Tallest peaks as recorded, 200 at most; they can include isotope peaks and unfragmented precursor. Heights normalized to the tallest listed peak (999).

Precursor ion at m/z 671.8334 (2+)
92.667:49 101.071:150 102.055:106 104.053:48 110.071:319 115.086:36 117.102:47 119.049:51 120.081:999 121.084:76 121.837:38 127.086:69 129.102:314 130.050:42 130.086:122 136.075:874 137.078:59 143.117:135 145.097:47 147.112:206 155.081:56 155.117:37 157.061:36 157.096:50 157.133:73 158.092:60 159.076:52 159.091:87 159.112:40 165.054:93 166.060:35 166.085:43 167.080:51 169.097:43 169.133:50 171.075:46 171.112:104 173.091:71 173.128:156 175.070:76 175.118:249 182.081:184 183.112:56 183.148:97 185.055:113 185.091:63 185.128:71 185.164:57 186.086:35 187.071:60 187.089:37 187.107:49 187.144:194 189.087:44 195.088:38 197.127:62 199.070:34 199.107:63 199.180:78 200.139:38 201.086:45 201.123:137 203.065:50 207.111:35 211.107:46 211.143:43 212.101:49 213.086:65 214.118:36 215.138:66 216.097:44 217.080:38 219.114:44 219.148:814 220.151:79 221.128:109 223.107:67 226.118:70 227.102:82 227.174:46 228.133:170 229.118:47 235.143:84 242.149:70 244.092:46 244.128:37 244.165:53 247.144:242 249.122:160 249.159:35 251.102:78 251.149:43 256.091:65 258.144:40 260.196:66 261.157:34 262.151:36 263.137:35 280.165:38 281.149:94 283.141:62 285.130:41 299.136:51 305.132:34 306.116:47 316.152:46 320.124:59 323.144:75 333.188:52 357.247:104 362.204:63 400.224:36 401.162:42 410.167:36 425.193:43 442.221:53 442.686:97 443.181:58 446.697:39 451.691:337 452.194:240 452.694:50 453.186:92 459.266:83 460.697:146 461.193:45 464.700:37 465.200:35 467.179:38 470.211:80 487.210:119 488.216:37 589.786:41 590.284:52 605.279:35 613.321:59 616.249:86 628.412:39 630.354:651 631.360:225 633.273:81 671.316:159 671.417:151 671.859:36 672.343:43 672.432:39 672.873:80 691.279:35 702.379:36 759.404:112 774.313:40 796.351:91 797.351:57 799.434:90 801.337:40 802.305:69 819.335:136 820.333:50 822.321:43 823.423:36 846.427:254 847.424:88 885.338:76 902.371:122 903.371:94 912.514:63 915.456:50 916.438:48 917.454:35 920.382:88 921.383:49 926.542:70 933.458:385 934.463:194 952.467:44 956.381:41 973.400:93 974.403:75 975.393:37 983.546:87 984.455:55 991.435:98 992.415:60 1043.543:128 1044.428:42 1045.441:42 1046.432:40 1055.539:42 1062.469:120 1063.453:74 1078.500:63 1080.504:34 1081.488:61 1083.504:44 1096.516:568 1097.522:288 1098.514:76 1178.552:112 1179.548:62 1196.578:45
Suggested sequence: FVYSSEPSLASR, secure
Formula: C60H91N15O20
Matched intensity: 43%
Observed mass: 1341.652 Da
Cleavage: one end was not made by the enzyme
Fragment assignments:
175.118	y(1)
262.151	y(2)
333.188	y(3)
630.354	y(6)
759.404	y(7)
846.427	y(8)
933.458	y(9)
1096.516	y(10)
247.144	b(2)
158.092	y(1)-NH3
613.321	y(6)-NH3
915.456	y(9)-H2O
916.438	y(9)-NH3
1078.500	y(10)-H2O
1178.552	y(11)-NH3
589.786	y(11)-NH3++
219.148	a(2)
157.061	int SS-H2O
157.096	int PS-CO
157.133	int LA-CO
159.076	int AS
167.080	int PS-H2O
173.128	int SL-CO
175.070	int SS
183.112	int SL-H2O
185.091	int PS
185.128	int LA
189.087	int SE-CO
199.070	int SE-H2O
199.107	int EP-CO
201.123	int SL
217.080	int SE
223.107	int YS-CO
227.102	int EP
235.143	int VY-CO
251.102	int YS
263.137	int VY
467.179	int YSSE
102.055	immonium E
120.081	immonium F
136.075	immonium Y
121.084	immonium F isotope
137.078	immonium Y isotope
220.151	a(2) isotope
590.284	y(11)-NH3++ isotope
631.360	y(6) isotope
847.424	y(8) isotope
934.463	y(9) isotope
1097.522	y(10) isotope
1179.548	y(11)-NH3 isotope

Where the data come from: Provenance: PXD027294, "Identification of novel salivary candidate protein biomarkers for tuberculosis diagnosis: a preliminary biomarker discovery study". Derived from Homo sapiens. Sample details: material: saliva. Digestion enzyme: trypsin. MS/MS on Q Exactive, fragmentation by HCD.